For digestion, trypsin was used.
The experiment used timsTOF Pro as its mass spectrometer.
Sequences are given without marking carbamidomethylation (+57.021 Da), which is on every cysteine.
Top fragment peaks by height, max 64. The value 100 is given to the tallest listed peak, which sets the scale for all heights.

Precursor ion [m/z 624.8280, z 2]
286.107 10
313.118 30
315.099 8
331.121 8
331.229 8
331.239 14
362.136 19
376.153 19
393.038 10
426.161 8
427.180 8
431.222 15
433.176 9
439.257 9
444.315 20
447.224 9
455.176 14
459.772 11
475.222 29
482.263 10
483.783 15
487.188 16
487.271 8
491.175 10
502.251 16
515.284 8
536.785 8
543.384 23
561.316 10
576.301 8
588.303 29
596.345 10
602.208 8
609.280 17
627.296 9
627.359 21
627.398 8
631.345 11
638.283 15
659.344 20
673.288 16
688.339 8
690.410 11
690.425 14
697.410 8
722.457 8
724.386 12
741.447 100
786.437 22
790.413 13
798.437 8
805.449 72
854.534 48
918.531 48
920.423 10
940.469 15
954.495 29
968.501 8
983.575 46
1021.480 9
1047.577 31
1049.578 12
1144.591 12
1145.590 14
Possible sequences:
  NSELDM(+15.99)VLALK, probability 0.99
Modifications: oxidation on M6
Formula: C53H93N13O19S
Error: -1.4 ppm
Share of listed intensity explained: 49%
Backbone bonds with an ion: 7 of 10
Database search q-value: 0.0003
Observed mass: 1247.641 Da
Annotated peaks:
| m/z | ion |
|---|---|
| 331.229 | y(3)+ |
| 444.315 | y(4)+ |
| 543.384 | y(5)+ |
| 690.425 | y(6)+ |
| 805.449 | y(7)+ |
| 918.531 | y(8)+ |
| 459.772 | y(8)++ |
| 1047.577 | y(9)+ |
| 331.121 | b(3)+ |
| 741.447 | y(7)-CH4SO+ |
| 854.534 | y(8)-CH4SO+ |
| 983.575 | y(9)-CH4SO+ |
| 515.284 | y(9)-H2O++ |
| 313.118 | b(3)-H2O+ |
| 427.180 | b(4)-NH3+ |
| 362.136 | int(DM(+15.99)V) |
| 376.153 | int(LDM(+15.99)) |
| 475.222 | int(LDM(+15.99)V) |